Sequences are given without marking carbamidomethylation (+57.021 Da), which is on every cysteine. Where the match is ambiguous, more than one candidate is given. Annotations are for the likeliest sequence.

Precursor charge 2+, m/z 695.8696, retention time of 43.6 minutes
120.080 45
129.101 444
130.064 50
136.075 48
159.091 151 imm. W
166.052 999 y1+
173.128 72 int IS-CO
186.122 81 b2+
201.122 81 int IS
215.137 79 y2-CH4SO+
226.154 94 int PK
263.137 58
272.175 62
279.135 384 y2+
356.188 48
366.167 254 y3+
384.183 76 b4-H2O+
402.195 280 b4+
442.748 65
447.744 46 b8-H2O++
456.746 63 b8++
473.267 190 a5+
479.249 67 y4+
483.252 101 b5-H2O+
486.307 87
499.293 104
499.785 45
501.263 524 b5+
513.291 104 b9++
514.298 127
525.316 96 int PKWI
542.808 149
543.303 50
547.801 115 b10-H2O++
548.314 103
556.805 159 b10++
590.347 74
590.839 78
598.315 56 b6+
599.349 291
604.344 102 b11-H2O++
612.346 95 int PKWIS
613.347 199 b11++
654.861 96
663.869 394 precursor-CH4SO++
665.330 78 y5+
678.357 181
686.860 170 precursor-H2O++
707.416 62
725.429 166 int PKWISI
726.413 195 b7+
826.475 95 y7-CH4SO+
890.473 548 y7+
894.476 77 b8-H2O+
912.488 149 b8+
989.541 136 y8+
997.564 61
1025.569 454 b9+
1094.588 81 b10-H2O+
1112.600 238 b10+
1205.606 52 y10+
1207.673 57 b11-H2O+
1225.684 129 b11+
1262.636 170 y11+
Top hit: KGTDVPKWISIM(ox), 99%
Modified residues: oxidation on M12; Molecular formula: C63H103N15O18S; Theoretical neutral mass: 1389.7326 Da; Error: -5.7 ppm; Neutral mass: 1389.725 Da; Order not shown by the fragments: T3-D4

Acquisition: In terms of species, the sample is from Homo sapiens. Dissociation method: HCD.